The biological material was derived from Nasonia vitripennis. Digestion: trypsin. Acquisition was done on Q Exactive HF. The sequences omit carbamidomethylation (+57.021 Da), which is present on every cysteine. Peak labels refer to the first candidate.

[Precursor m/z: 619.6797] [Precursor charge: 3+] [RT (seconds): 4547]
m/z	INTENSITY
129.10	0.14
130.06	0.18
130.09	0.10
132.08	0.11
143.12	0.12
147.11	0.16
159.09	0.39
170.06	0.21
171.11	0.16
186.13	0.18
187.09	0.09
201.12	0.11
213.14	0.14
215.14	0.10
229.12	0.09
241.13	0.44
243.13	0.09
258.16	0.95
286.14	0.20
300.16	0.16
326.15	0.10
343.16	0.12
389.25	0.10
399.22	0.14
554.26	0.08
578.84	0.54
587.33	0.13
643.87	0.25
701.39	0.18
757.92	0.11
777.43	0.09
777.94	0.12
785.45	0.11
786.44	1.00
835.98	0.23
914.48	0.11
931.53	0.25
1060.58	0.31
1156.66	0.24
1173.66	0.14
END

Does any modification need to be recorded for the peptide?
No.

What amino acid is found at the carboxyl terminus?
K, that is, lysine.

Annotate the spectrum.
y14 2+ 786.44
a2 258.16
Imm-W 159.09
y9 1060.58
y8 931.53
y11 2+ 643.87
y15 2+ 835.98
y12 2+ 701.39
internal GL 171.11
y1 147.11
internal LEG 300.16
internal GLDL 399.22
y1-H2O 129.10
y10 1173.66
y10 2+ 587.33
internal GL-CO 143.12
y14-H2O 2+ iso1 777.94
internal LD-CO 201.12
y13 2+ 757.92
y3 389.25
y1-NH3 130.09
internal TI 215.14
internal LD 229.12
internal LE 243.13
y14-H2O 2+ 777.43

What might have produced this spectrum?
WVGLDLLEGTIRDNKK
How sure: confident, 99%